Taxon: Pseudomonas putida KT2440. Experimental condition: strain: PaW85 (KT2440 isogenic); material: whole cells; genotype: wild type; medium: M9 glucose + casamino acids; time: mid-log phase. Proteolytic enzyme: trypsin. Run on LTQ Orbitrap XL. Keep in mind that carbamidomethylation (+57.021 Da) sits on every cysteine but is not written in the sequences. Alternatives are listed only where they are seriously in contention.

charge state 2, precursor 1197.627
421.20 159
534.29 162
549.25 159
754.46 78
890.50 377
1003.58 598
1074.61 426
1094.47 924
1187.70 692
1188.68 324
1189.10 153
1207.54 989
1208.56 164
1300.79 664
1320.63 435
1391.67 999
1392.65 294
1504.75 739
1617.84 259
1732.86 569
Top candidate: YKELKDIIAILGMDELSEADK
Confidence: 99%
Modifications: none
Molecular formula: C106H176N24O36S
Calculated mass: 2393.2400 Da
Share of listed intensity explained: 91%
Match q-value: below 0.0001
Source protein: ATP synthase subunit beta (atpD, Q88BX4)
Residues: 366-386
Protein's organism: Pseudomonas putida
What each peak is:
m/z 421.20: b3
m/z 534.29: b4
m/z 549.25: y5
m/z 890.50: b7
m/z 1003.58: b8
m/z 1074.61: b9
m/z 1094.47: y10
m/z 1187.70: b10
m/z 1189.10: precursor-NH3(2+)
m/z 1207.54: y11
m/z 1300.79: b11
m/z 1320.63: y12
m/z 1391.67: y13
m/z 1504.75: y14
m/z 1617.84: y15
m/z 1732.86: y16